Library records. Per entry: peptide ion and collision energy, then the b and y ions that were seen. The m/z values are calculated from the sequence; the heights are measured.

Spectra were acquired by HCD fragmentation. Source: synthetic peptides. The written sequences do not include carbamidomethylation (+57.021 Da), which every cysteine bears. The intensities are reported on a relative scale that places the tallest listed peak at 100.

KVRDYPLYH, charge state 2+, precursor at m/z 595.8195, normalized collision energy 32
m/z=156.08; h=100; label=y1
m/z=319.14; h=17; label=y2
m/z=380.21; h=8; label=b6^2+
m/z=518.28; h=8; label=b8^2+
m/z=662.36; h=11; label=b5
m/z=872.50; h=20; label=b7
m/z=1035.56; h=34; label=b8

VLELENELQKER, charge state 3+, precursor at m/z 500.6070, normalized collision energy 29
m/z=175.12; h=14; label=y1
m/z=213.16; h=24; label=b2
m/z=304.16; h=5; label=y2
m/z=342.20; h=4; label=b3
m/z=432.26; h=7; label=y3
m/z=458.75; h=10; label=y7^2+
m/z=523.27; h=16; label=y8^2+
m/z=560.32; h=7; label=y4
m/z=579.81; h=46; label=y9^2+
m/z=644.33; h=100; label=y10^2+
m/z=673.40; h=8; label=y5
m/z=700.87; h=49; label=y11^2+
m/z=802.44; h=5; label=y6
m/z=916.48; h=11; label=y7
m/z=1045.53; h=8; label=y8
m/z=1158.61; h=1; label=y9

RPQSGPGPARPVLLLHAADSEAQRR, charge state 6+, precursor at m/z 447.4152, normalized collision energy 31
m/z=175.12; h=14; label=y1
m/z=191.61; h=9; label=b3^2+
m/z=235.13; h=3; label=b4^2+
m/z=254.16; h=89; label=b2
m/z=263.64; h=5; label=b5^2+
m/z=265.66; h=17; label=y4^2+
m/z=312.17; h=3; label=b6^2+
m/z=340.68; h=3; label=b7^2+
m/z=373.70; h=48; label=y6^2+
m/z=380.86; h=64; label=y10^3+
m/z=382.22; h=28; label=b3
m/z=418.55; h=15; label=y11^3+
m/z=431.21; h=6; label=y7^2+
m/z=456.24; h=3; label=y12^3+
m/z=466.73; h=33; label=y8^2+
m/z=469.25; h=11; label=b4
m/z=502.25; h=100; label=y9^2+
m/z=526.27; h=53; label=b5
m/z=559.31; h=4; label=y15^3+
m/z=570.78; h=88; label=y10^2+
m/z=627.32; h=38; label=y11^2+
m/z=635.03; h=4; label=y17^3+
m/z=667.38; h=26; label=y18^3+
m/z=683.86; h=11; label=y12^2+
m/z=686.38; h=57; label=y19^3+
m/z=718.73; h=5; label=y20^3+
m/z=740.40; h=4; label=y13^2+
m/z=746.39; h=5; label=y6
m/z=838.47; h=5; label=y15^2+

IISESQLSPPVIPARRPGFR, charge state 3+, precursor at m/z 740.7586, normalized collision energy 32
m/z=175.12; h=8; label=y1
m/z=227.18; h=21; label=b2
m/z=633.38; h=7; label=y11^2+
m/z=681.91; h=42; label=y12^2+
m/z=725.43; h=44; label=y13^2+
m/z=781.97; h=37; label=y14^2+
m/z=846.00; h=11; label=y15^2+
m/z=889.51; h=38; label=y16^2+
m/z=954.03; h=10; label=y17^2+
m/z=997.55; h=100; label=y18^2+

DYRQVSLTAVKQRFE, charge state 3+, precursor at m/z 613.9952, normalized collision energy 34
m/z=148.06; h=77; label=y1
m/z=226.12; h=21; label=y3^2+
m/z=279.10; h=6; label=b2
m/z=282.13; h=3; label=b4^2+
m/z=295.13; h=8; label=y2
m/z=331.67; h=7; label=b5^2+
m/z=354.20; h=40; label=y5^2+
m/z=375.18; h=25; label=b6^2+
m/z=403.73; h=29; label=y6^2+
m/z=431.72; h=5; label=b7^2+
m/z=435.20; h=9; label=b3
m/z=439.25; h=23; label=y7^2+
m/z=451.23; h=18; label=y3
m/z=482.25; h=24; label=b8^2+
m/z=489.77; h=27; label=y8^2+
m/z=517.77; h=6; label=b9^2+
m/z=546.31; h=4; label=y9^2+
m/z=563.26; h=14; label=b4
m/z=579.29; h=95; label=y4
m/z=589.83; h=5; label=y10^2+
m/z=631.35; h=2; label=b11^2+
m/z=662.33; h=24; label=b5
m/z=695.38; h=6; label=b12^2+
m/z=703.39; h=5; label=y12^2+
m/z=707.38; h=100; label=y5
m/z=749.36; h=40; label=b6
m/z=773.43; h=9; label=b13^2+
m/z=806.45; h=51; label=y6
m/z=862.44; h=27; label=b7
m/z=877.49; h=39; label=y7
m/z=963.49; h=12; label=b8
m/z=978.54; h=24; label=y8
m/z=1034.53; h=21; label=b9
m/z=1133.59; h=9; label=b10

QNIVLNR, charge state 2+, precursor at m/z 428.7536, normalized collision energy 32
m/z=175.12; h=29; label=y1
m/z=243.11; h=13; label=b2
m/z=289.16; h=22; label=y2
m/z=356.19; h=3; label=b3
m/z=402.25; h=100; label=y3
m/z=501.31; h=94; label=y4
m/z=614.40; h=49; label=y5
m/z=728.44; h=17; label=y6

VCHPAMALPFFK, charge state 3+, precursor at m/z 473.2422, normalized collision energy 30
m/z=147.11; h=27; label=y1
m/z=269.65; h=19; label=y4^2+
m/z=283.13; h=10; label=b5^2+
m/z=294.18; h=35; label=y2
m/z=348.65; h=8; label=b6^2+
m/z=397.17; h=31; label=b3
m/z=441.25; h=13; label=y3
m/z=511.28; h=3; label=y9^2+
m/z=538.30; h=100; label=y4
m/z=565.26; h=25; label=b5
m/z=651.39; h=14; label=y5
m/z=659.83; h=11; label=y11^2+
m/z=696.30; h=18; label=b6
m/z=722.42; h=11; label=y6
m/z=767.33; h=46; label=b7
m/z=853.46; h=4; label=y7
m/z=880.42; h=5; label=b8
m/z=924.50; h=8; label=y8
m/z=1021.55; h=23; label=y9

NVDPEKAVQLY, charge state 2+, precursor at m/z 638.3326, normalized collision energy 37
m/z=182.08; h=83; label=y1
m/z=214.12; h=100; label=b2
m/z=295.17; h=40; label=y2
m/z=329.15; h=33; label=b3
m/z=342.17; h=1; label=b6^2+
m/z=361.22; h=2; label=y6^2+
m/z=423.22; h=2; label=y3
m/z=555.24; h=8; label=b5
m/z=683.34; h=7; label=b6
m/z=721.42; h=18; label=y6
m/z=754.37; h=42; label=b7
m/z=850.47; h=4; label=y7
m/z=853.44; h=28; label=b8
m/z=947.52; h=21; label=y8
m/z=981.50; h=15; label=b9
m/z=1062.55; h=5; label=y9

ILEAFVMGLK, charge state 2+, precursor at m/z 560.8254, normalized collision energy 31
m/z=147.11; h=3; label=y1
m/z=227.18; h=32; label=b2
m/z=260.20; h=2; label=y2
m/z=317.22; h=10; label=y3
m/z=347.70; h=1; label=y6^2+
m/z=356.22; h=6; label=b3
m/z=383.22; h=1; label=y7^2+
m/z=427.26; h=1; label=b4
m/z=448.26; h=15; label=y4
m/z=504.28; h=1; label=y9^2+
m/z=547.33; h=9; label=y5
m/z=694.40; h=17; label=y6
m/z=765.43; h=34; label=y7
m/z=861.45; h=1; label=b8
m/z=894.48; h=100; label=y8
m/z=1007.56; h=27; label=y9

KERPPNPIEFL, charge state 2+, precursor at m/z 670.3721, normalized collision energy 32
m/z=132.10; h=19; label=y1
m/z=258.14; h=2; label=b2
m/z=279.17; h=48; label=y2
m/z=361.70; h=15; label=b6^2+
m/z=408.21; h=6; label=y3
m/z=410.23; h=53; label=b7^2+
m/z=414.25; h=18; label=b3
m/z=466.77; h=49; label=b8^2+
m/z=521.30; h=2; label=y4
m/z=531.29; h=100; label=b9^2+
m/z=604.82; h=46; label=b10^2+
m/z=608.35; h=1; label=b5
m/z=618.35; h=12; label=y5
m/z=722.39; h=75; label=b6
m/z=819.45; h=4; label=b7
m/z=926.50; h=10; label=y8
m/z=932.53; h=46; label=b8
m/z=1061.57; h=77; label=b9
m/z=1082.60; h=8; label=y9
m/z=1208.64; h=5; label=b10
m/z=1211.64; h=8; label=y10

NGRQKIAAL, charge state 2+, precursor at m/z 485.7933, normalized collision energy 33
m/z=132.10; h=100; label=y1
m/z=172.07; h=4; label=b2
m/z=203.14; h=67; label=y2
m/z=274.18; h=18; label=y3
m/z=292.67; h=13; label=b5^2+
m/z=349.21; h=62; label=b6^2+
m/z=384.73; h=97; label=b7^2+
m/z=420.25; h=60; label=b8^2+
m/z=428.77; h=9; label=y8^2+
m/z=456.23; h=16; label=b4
m/z=584.33; h=94; label=b5
m/z=697.41; h=91; label=b6
m/z=768.45; h=57; label=b7

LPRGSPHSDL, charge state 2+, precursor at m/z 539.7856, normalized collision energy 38
m/z=132.10; h=23; label=y1
m/z=211.14; h=100; label=b2
m/z=247.13; h=6; label=y2
m/z=256.15; h=3; label=b5^2+
m/z=304.68; h=10; label=b6^2+
m/z=373.21; h=44; label=b7^2+
m/z=416.72; h=20; label=b8^2+
m/z=424.27; h=3; label=b4
m/z=471.22; h=5; label=y4
m/z=474.24; h=52; label=b9^2+
m/z=483.24; h=12; label=y9^2+
m/z=511.30; h=67; label=b5
m/z=568.27; h=4; label=y5
m/z=608.35; h=5; label=b6
m/z=745.41; h=18; label=b7
m/z=965.48; h=8; label=y9